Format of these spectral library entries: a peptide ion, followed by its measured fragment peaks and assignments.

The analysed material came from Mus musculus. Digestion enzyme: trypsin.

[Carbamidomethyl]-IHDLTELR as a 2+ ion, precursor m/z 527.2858
201.116	40	?
253.084	51	?
275.114	35	?
288.192	118	?
291.136	54	?
326.163	38	?
348.154	74	?
348.165	34	?
354.138	40	?
358.157	36	?
382.128	45	?
383.201	58	?
417.246	61	y3
420.224	42	?
423.193	145	b3
442.234	227	y7^2+
448.232	45	?
450.186	42	?
450.216	56	?
477.253	37	?
477.314	36	?
518.292	133	y4
550.289	36	?
596.267	94	?
604.324	33	?
624.288	36	?
631.377	619	y5
632.545	34	?
691.333	34	?
703.337	65	?
704.382	39	?
729.370	50	y6-NH3
746.400	999	y6
749.359	37	?
779.295	33	?
795.394	42	?
872.557	35	?
883.457	560	y7
883.515	42	?
893.444	63	?
Confidence: fairly confident